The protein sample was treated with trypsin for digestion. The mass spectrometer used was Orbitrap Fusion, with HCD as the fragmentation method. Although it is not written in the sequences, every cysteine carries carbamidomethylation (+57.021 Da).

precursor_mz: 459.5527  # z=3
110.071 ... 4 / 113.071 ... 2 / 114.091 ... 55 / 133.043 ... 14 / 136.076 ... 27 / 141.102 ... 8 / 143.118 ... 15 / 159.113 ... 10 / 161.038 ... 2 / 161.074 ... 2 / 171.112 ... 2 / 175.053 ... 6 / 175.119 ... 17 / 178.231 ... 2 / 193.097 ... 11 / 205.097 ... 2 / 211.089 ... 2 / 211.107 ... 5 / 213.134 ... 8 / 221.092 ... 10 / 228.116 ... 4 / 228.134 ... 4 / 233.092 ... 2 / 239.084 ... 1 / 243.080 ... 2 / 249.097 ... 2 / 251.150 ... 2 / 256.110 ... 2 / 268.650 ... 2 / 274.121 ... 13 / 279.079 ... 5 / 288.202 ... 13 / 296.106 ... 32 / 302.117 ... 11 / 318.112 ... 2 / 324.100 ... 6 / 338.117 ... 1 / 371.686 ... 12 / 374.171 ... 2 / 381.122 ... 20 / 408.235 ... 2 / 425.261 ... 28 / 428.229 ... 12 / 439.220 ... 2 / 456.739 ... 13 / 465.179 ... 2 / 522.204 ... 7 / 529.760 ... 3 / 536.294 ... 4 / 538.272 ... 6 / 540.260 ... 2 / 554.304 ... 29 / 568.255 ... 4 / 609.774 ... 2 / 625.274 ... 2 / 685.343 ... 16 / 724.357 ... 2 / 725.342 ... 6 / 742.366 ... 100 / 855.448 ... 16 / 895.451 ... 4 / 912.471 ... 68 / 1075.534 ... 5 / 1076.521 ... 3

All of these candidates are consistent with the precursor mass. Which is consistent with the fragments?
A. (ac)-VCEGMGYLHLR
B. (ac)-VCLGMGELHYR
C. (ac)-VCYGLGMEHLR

It's C: (ac)-VCYGLGMEHLR. Matched fragment ions of the b and y series: 7 for A, 4 for B and 17 for C.

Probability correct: 90%
Peak labels:
immonium H 110.071
a1+ 114.091
immonium C(cam) 133.043
immonium Y 136.076
GL-CO internal 143.118
GL internal 171.112
y1+ 175.119
YG-CO internal 193.097
y3++ 213.134
YG internal 221.092
GLG internal 228.134
HL internal 251.150
y4-H2O++ 268.650
a2+ 274.121
y2+ 288.202
CY-CO internal 296.106
b2+ 302.117
GME internal 318.112
CY internal 324.100
y6++ 371.686
CYG internal 381.122
y3-NH3+ 408.235
y3+ 425.261
y7++ 428.229
y8++ 456.739
b3+ 465.179
b4+ 522.204
y9-NH3++ 529.760
y4-H2O+ 536.294
y9++ 538.272
y4+ 554.304
y10-NH3++ 609.774
y5+ 685.343
y6-H2O+ 724.357
y6-NH3+ 725.342
y6+ 742.366
y7+ 855.448
y8-NH3+ 895.451
y8+ 912.471
y9+ 1075.534